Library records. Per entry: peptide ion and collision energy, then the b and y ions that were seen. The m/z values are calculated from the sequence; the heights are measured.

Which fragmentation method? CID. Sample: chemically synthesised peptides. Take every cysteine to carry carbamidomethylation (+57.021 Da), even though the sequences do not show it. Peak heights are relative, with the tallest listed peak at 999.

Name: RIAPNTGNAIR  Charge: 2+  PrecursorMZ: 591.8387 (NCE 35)
175.119 239 y1
270.192 65 b2
288.203 65 y2
327.190 22 b6++
341.230 239 b3
359.240 43 y3
412.722 130 b8++
421.728 565 y8++
438.282 43 b4
448.241 586 b9++
457.246 87 y9++
473.283 130 y4
504.783 65 b10++
513.788 217 y10++
530.305 304 y5
552.325 174 b5
631.352 109 y6
653.373 152 b6
710.394 130 b7
745.395 43 y7
824.437 261 b8
842.448 543 y8
895.474 630 b9
913.485 500 y9
1008.559 999 b10
1026.569 652 y10

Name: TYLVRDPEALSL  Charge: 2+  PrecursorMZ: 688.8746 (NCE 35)
219.134 50 y2
265.118 30 b2
332.218 30 y3
378.202 30 b3
403.255 20 y4
450.743 20 y8++
477.271 20 b4
487.751 40 b8++
500.277 20 y9++
523.269 80 b9++
532.298 30 y5
556.819 30 y10++
579.811 370 b10++
623.327 999 b11++
629.350 80 y6
633.372 90 b5
638.351 110 y11++
744.377 40 y7
748.399 70 b6
845.452 20 b7
900.479 70 y8
974.494 100 b8
999.547 40 y9
1045.531 130 b9
1112.631 50 y10
1158.615 240 b10
1245.647 30 b11

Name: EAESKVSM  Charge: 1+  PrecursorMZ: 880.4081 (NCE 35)
330.130 30 b3
417.162 70 b4
464.254 60 y4
545.257 340 b5
551.286 170 y5
644.325 999 b6
680.328 90 y6
731.357 390 b7
751.365 40 y7

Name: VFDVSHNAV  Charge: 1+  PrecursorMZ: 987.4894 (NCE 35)
440.225 130 y4
527.257 170 y5
626.326 120 y6
685.330 260 b6
741.353 90 y7
799.373 629 b7
870.410 999 b8
888.421 50 y8

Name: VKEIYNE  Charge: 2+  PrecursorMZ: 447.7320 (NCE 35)
148.060 110 y1
228.171 200 b2
262.103 260 y2
317.184 30 b5++
357.213 70 b3
374.205 100 b6++
398.198 20 y6++
425.167 999 y3
470.297 390 b4
538.251 50 y4
633.361 410 b5
667.293 270 y5
747.404 380 b6
795.388 80 y6

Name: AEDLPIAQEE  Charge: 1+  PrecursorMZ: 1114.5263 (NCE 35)
316.114 10 b3
405.162 20 y3
429.198 10 b4
476.199 40 y4
526.251 20 b5
639.335 240 b6
686.336 999 y6
710.372 200 b7
799.420 120 y7
838.430 290 b8
914.447 60 y8
967.473 649 b9
1043.489 30 y9

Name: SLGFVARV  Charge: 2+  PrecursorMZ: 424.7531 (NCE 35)
201.123 330 b2
258.145 60 b3
274.187 30 y2
324.695 30 y6++
345.224 240 y3
366.214 170 b7++
381.237 20 y7++
405.213 190 b4
444.293 370 y4
504.282 140 b5
575.319 10 b6
591.361 80 y5
648.383 999 y6
731.420 70 b7

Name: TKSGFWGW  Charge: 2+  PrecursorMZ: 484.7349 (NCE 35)
159.095 30 imm(W)
187.605 280 b4++
205.097 270 y1
230.150 410 b2
262.119 240 y2
317.182 40 b3
374.203 70 b4
382.690 20 b7++
448.198 230 y3
521.272 190 b5
595.266 50 y4
652.288 40 y5
707.351 290 b6
739.320 999 y6
764.373 460 b7
867.415 20 y7

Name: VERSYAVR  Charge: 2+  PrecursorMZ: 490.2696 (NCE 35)
175.119 270 y1
229.118 60 b2
254.648 10 y4++
274.187 30 y2
345.224 60 y3
353.680 20 b6++
376.214 999 y6++
385.219 100 b3
403.214 30 b7++
440.735 60 y7++
472.251 160 b4
508.288 130 y4
595.320 380 y5
635.315 50 b5
706.352 290 b6
805.420 579 b7

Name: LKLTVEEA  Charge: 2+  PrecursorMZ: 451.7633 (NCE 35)
219.098 160 y2
228.663 30 b4++
242.186 390 b2
342.718 30 b6++
348.140 220 y3
355.270 100 b3
395.221 40 y7++
407.239 999 b7++
456.318 40 b4
548.256 100 y5
555.386 450 b5
661.340 699 y6
684.429 430 b6
789.435 50 y7
813.472 320 b7

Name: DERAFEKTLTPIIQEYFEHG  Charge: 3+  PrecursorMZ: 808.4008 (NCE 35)
326.640 20 y5++
342.141 20 y3
401.178 98 b3
438.714 20 b7++
472.215 78 b4
489.209 137 y4
545.780 78 b9++
568.275 20 y9++
596.304 157 b10++
616.801 333 y10++
619.283 157 b5
644.830 59 b11++
652.273 215 y5
667.325 196 y11++
701.372 196 b12++
723.867 59 y12++
748.326 548 b6
757.914 215 b13++
774.391 98 y13++
781.315 215 y6
821.944 59 b14++
838.438 20 y14++
876.421 235 b7
886.465 137 b15++
909.374 255 y7
967.997 118 b16++
976.494 39 y16++
977.469 118 b8
1022.458 392 y8
1041.531 78 b17++
1090.063 20 y18++
1090.553 157 b9
1106.052 313 b18++
1135.542 98 y9
1174.582 137 b19++
1191.600 196 b10
1232.595 999 y10
1333.642 196 y11
1446.726 39 y12

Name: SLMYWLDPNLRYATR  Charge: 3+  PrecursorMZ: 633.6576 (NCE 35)
201.123 60 b2
276.167 20 y2
332.164 130 b3
333.688 30 y5++
347.204 20 y3
390.230 20 y6++
447.251 20 y7++
495.227 450 b4
510.267 40 y4
553.291 430 y9++
609.833 779 y10++
666.368 30 y5
681.307 120 b5
695.353 20 b11++
702.873 959 y11++
779.452 20 y6
784.404 999 y12++
794.391 100 b6
812.403 20 b13++
849.925 819 y13++
862.927 40 b14++
893.495 10 y7
906.467 130 y14++
909.417 90 b7
990.548 20 y8
1006.470 30 b8
1120.513 20 b9

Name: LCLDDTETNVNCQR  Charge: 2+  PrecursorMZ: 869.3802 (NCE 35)
274.122 41 b2
303.178 41 y2
387.206 61 b3
463.208 245 y3
502.233 102 b4
577.251 999 y4
617.260 163 b5
676.320 326 y5
718.308 82 b6
732.823 122 y12++
790.362 347 y6
812.838 61 y13++
847.350 204 b7
891.410 489 y7
948.398 82 b8
1020.453 306 y8
1062.441 102 b9
1121.500 245 y9
1161.509 550 b10
1236.527 285 y10
1275.552 102 b11
1351.554 285 y11
1435.583 41 b12
1464.638 285 y12
1563.641 61 b13